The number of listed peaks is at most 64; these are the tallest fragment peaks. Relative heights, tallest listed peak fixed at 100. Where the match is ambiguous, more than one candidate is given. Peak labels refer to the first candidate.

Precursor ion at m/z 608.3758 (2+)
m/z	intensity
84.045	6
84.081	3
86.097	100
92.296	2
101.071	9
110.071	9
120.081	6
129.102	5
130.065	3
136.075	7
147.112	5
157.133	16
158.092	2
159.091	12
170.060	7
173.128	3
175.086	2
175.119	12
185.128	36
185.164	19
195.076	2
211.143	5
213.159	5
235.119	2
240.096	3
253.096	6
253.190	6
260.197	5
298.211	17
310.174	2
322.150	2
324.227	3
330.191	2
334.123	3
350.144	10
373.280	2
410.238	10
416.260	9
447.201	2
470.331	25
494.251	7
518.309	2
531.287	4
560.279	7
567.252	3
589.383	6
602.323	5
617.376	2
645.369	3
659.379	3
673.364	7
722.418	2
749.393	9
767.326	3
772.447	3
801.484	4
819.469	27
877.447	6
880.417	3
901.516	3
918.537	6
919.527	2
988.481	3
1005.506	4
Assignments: 147.112 is y1 +K | 260.197 is y2 +L | 373.280 is y3 +L | 470.331 is y4 +P | 722.418 is y6 +DH | 819.469 is y7 +P | 410.238 is y7²⁺ | 918.537 is y8 +V | 185.128 is b2 +LA | 298.211 is b3 +I | 129.102 is y1-H2O | 901.516 is y8-NH3 | 157.133 is a2 | 211.143 is internal-PL | 235.119 is internal-HP | 324.227 is internal-PLL | 350.144 is internal-PDH | 560.279 is internal-PDHPL | 673.364 is internal-PDHPLL | 84.081 is immonium K-NH3 | 86.097 is immonium L/I | 110.071 is immonium H
Likeliest peptide: LAIVPDHPLLK
Estimated confidence: 99%
Modifications: none; Formula: C58H98N14O14; Calculated monoisotopic mass: 1214.7387 Da; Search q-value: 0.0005; Measured neutral mass: 1214.737 Da; Order not shown by the fragments: L1-A2, D6-H7
Probable second peptide in the scan: LVQQFADAGIR/2 at m/z 609.33, with 175.119 is y1 | 213.159 is b2 | 416.260 is y4 | 531.287 is y5 | 602.323 is y6 | 749.393 is y7 | 877.447 is y8 | 1005.506 is y9

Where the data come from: Digestion enzyme: trypsin. MS/MS fragmentation: HCD.